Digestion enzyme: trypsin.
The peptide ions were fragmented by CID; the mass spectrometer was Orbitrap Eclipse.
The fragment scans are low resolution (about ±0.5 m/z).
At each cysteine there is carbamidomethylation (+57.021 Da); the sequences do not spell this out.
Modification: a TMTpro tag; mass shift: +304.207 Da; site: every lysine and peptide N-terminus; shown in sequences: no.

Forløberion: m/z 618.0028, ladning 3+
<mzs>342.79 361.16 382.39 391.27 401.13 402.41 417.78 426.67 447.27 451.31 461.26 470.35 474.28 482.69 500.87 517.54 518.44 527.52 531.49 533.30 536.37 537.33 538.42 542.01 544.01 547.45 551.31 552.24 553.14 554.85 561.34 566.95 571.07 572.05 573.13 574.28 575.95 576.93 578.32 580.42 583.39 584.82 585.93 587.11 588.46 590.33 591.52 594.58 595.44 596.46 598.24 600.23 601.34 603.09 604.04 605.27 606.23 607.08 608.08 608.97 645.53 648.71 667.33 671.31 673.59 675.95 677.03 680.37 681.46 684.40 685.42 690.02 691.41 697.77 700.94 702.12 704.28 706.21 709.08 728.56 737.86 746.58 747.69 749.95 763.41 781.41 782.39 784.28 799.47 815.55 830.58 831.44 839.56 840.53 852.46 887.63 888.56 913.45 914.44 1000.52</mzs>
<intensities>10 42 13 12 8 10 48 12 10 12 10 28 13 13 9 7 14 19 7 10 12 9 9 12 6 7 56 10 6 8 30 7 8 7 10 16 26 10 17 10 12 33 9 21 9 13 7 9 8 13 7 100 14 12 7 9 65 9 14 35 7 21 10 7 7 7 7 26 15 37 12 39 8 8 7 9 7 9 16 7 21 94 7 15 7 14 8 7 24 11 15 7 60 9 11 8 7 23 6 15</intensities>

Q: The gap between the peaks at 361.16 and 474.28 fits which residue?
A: The two peaks differ by 113.12; this matches leucine or isoleucine (L/I), residue mass 113.08.

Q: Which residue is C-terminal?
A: The residue is arginine (R).

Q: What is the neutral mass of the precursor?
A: M = (m/z − 1.00728) × 3 = 1850.987 Da.

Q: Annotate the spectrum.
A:
361.16: y2
470.35: b6++
474.28: y3
500.87: y8++
533.30: b2
536.37: y9++
584.82: b8++
667.33: y5-NH3
680.37: b3
681.46: b3 iso1
684.40: y5
685.42: y5 iso1
690.02: b10++
746.58: b11++
763.41: b4-H2O
781.41: b4
782.39: b4 iso1
799.47: y6
839.56: b12++
852.46: b5
913.45: y7
914.44: y7 iso1
1000.52: y8

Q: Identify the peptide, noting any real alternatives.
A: DLFTASNDPLLWR
Confidence: almost certain, 99%

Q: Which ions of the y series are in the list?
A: y2, y3, y5, y6, y7, y8 and y9.

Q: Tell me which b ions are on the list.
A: b2, b3, b4, b5, b6, b8, b10, b11 and b12.

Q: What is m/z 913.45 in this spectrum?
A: The ion y7 gives the peak at m/z 913.45; it corresponds to the last 7 residues (NDPLLWR), charge 1+.

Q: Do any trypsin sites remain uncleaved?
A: There are none.